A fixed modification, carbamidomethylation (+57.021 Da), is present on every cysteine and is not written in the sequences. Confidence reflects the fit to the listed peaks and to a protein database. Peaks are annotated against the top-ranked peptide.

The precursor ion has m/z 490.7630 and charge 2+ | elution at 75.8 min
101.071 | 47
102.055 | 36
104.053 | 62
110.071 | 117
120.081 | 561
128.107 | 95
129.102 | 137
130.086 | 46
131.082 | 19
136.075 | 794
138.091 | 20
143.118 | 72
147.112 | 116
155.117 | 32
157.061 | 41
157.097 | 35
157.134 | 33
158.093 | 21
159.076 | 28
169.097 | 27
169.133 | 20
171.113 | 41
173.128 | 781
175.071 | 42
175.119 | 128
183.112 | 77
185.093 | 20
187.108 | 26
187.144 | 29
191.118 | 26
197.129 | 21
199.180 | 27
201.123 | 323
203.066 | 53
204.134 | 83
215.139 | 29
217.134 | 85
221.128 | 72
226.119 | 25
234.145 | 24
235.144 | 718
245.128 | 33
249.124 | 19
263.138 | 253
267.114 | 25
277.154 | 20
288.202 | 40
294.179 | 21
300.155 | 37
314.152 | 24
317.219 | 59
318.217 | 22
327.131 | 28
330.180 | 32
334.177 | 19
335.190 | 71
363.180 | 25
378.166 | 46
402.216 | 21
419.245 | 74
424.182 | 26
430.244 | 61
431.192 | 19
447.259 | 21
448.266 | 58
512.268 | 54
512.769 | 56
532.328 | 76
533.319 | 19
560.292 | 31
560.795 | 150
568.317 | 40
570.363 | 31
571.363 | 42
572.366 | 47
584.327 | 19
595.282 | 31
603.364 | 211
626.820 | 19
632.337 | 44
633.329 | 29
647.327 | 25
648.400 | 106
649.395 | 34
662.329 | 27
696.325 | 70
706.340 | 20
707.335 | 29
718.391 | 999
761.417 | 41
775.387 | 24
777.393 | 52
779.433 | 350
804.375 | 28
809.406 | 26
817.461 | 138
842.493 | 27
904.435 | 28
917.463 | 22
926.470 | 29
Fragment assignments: 104.053 = immonium M | 136.075 = immonium Y | 158.093 = y(1)-NH3 | 175.119 = y(1) | 235.144 = a(2) | 245.128 = b(2)-H2O | 263.138 = b(2) | 288.202 = y(2) | 300.155 = internal DAI | 378.166 = b(3) | 402.216 = y(3)-NH3 | 419.245 = y(3) | 431.192 = b(4)-H2O | 532.328 = y(4) | 603.364 = y(5) | 718.391 = y(6) | 817.461 = y(7)
Candidate: YVDAIMIR 99%
PTMs: none
Elemental formula: C44H73N11O12S
Precursor error: -4.7 ppm
Backbone bonds with an ion: 7 of 7
Precursor neutral mass: 979.511 Da
Residues the ladder does not order: none

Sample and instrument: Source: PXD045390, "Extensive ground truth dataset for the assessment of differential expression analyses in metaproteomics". The protein sample was treated with trypsin for digestion. Fragmentation by HCD; spectra measured on Orbitrap Exploris 480.